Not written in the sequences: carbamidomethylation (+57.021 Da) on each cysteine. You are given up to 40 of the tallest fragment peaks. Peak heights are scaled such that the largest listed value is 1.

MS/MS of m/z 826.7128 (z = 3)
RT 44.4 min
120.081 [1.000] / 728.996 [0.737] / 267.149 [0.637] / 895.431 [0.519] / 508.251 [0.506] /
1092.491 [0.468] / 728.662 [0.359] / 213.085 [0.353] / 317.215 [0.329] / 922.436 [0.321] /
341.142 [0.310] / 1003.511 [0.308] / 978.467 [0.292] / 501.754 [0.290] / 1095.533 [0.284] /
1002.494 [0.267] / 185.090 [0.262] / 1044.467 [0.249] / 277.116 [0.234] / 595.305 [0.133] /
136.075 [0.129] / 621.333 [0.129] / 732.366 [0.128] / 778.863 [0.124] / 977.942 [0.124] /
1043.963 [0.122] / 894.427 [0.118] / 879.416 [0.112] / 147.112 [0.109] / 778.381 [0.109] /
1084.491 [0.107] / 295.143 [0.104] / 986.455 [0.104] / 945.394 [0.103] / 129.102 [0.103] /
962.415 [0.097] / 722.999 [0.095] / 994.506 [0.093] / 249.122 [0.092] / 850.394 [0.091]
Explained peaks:
147.112: y1
317.215: y3
595.305: y5
732.366: y6
895.431: y7
994.506: y8
1095.533: y9
778.381: y13++
850.394: y15++
922.436: y17++
986.455: y18++
1043.963: y19++
1092.491: y20++
728.662: y20+++
295.143: b2
129.102: y1-H2O
977.942: y18-NH3++
267.149: a2
185.090: int PD-CO
213.085: int PD
249.122: int FT
341.142: int PDQ
120.081: Imm-F
136.075: Imm-Y
728.996: y20+++ M+1
1044.467: y19++ M+1
Sequences that fit: {"FFPDQGSSGPESFTVYHYN[Deamidated]GLK": "99%"}
Mods: deamidation on N19
Calculated monoisotopic mass: 2477.1176 Da
Error: -0.4 ppm
Share of listed intensity explained: 72%
Bonds covered: 13 of 21
Species: Homo sapiens
Order taken from the database: G6-S7, S8-G9, P10-F13, Y18-N19, G20-L21

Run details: Species: Homo sapiens. MS2 fragmentation method: HCD.